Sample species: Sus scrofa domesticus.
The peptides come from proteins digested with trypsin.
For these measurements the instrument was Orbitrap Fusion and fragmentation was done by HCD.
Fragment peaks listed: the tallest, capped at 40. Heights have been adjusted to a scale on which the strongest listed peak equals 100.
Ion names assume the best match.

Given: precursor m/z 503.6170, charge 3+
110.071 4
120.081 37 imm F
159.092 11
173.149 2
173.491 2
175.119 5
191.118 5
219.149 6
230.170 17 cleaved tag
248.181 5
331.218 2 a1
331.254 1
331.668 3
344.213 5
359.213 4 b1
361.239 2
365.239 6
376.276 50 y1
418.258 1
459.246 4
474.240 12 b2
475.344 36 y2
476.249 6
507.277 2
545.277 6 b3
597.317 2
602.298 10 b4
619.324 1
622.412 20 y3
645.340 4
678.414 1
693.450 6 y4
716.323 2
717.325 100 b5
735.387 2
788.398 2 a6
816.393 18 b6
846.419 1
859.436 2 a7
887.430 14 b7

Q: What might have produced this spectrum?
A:
1. (tmt)-EDAGDVAFVK(tmt) (99%)

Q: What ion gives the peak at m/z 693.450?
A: What appears at m/z 693.450 is y4, namely the last 4 residues (AFVK), charge 1+.

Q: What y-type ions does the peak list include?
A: y1, y2, y3 and y4.

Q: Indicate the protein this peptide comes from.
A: Serotransferrin (TF, P09571), residues 201 to 210 (other genes whose proteins hold it: 23).

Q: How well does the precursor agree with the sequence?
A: Using the theoretical m/z of 503.6169, one obtains an error of +0.2 ppm.